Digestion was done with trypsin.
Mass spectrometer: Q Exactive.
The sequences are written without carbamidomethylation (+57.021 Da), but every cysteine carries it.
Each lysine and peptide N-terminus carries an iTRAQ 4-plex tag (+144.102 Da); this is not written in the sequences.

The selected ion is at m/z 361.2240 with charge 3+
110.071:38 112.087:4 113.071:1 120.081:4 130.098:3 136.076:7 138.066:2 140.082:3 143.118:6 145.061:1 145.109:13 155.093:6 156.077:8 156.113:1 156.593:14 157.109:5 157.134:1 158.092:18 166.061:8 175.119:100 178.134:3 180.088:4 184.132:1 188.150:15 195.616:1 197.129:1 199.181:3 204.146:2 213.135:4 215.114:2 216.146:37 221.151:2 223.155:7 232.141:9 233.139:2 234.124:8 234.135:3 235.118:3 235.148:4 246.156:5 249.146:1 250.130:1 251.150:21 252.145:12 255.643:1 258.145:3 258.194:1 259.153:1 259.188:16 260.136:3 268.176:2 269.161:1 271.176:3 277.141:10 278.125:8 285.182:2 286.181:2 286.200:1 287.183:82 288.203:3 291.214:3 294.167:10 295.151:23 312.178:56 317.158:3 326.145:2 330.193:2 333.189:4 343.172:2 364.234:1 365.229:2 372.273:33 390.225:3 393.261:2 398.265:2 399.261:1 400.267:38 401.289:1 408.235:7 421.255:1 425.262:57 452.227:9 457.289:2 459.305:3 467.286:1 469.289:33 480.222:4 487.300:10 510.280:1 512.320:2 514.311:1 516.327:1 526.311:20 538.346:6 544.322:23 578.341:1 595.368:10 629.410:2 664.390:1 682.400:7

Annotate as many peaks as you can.
- imm. H, 110.071
- imm. R-NH3, 112.087
- internal-SG, 145.061
- intact tag, 145.109
- y2++, 156.593
- y1-H2O, 157.109
- y1-NH3, 158.092
- y1, 175.119
- a1, 188.150
- y3++, 213.135
- b1, 216.146
- internal-LH-CO, 223.155
- internal-LH, 251.150
- internal-LSG, 258.145
- a2, 259.188
- b2, 287.183
- y2-H2O, 294.167
- y2-NH3, 295.151
- y2, 312.178
- y6-NH3++, 333.189
- internal-LLH, 364.234
- a3, 372.273
- b3, 400.267
- y3-NH3, 408.235
- internal-GLLH, 421.255
- y3, 425.262
- a4, 459.305
- b4-H2O, 469.289
- b4, 487.300
- a5, 516.327
- b5-H2O, 526.311
- y4, 538.346
- b5, 544.322
- y5-NH3, 578.341
- y5, 595.368
- y6-H2O, 664.390
- y6, 682.400

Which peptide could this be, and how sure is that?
{"AALSGLLHR": "very high, 99%"}